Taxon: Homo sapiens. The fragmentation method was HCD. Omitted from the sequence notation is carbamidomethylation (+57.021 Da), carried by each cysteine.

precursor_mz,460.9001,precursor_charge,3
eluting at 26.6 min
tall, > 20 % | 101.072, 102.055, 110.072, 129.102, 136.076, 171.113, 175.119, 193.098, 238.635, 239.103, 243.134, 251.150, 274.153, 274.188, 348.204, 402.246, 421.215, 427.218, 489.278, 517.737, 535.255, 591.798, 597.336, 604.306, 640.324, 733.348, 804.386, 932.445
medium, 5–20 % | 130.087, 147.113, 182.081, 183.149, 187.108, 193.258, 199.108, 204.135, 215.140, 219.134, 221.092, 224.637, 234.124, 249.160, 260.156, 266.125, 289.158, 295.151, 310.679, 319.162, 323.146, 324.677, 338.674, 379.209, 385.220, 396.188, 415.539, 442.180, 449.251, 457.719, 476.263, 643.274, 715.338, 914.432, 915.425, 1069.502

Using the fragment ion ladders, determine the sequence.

The precursor ion at m/z 460.9001 carries charge 3+, so its neutral mass is 1379.678 Da.

Stepping through the y ions from the C-terminus, beginning from water plus a proton (19.018):
y1 175.119: +156.101 = R
y2 274.188: +99.069 = V
y3 402.246: +128.058 = Q
y4 489.278: +87.032 = S
y5 604.306: +115.028 = D
y6 733.348: +129.042 = E
y7 804.386: +71.038 = A
y8 932.445: +128.059 = Q
y9 1069.502: +137.057 = H
From the last y ion to the intact peptide (MH+): 311.18 = an open gap

Reading from the N-terminal end, the b series starts at a proton (1.007):
b2 199.108: +198.101 = perhaps P + T (order unknown)
b4 449.251: +250.143 = perhaps H + L/I (order unknown)

The complement of y 1069.502 lies 113.08 from b 199.108: L/I

So far the sequence reads (198.101 Da)LHQAEDSQVR, with masses in place of the unread parts. L stands for leucine or isoleucine, which have the same mass.

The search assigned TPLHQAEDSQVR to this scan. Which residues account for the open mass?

- TP: calculated 198.100, observed 198.101
The peptide's calculated mass is 1379.679 Da.

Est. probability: 99%
Fragment assignments: 604.306 y5; 110.072 imm H; 489.278 y4; 804.386 y7; 535.255 y9^2+; 733.348 y6; 932.445 y8; 175.119 y1; 251.150 int LH; 274.188 y2; 102.055 imm E; 640.324 y11^2+; 171.113 a2; 101.072 imm Q; 427.218 y11^3+; 348.204 int PLH; 402.246 y3; 591.798 y10^2+; 289.158 b5^2+; 266.125 int HQ; 915.425 y8-NH3; 715.338 y6-H2O; 324.677 b6^2+; 476.263 int PLHQ; 199.108 b2; 914.432 y8-H2O; 449.251 b4; 385.220 y3-NH3; 457.719 y8-H2O^2+; 379.209 int LHQ; 1069.502 y9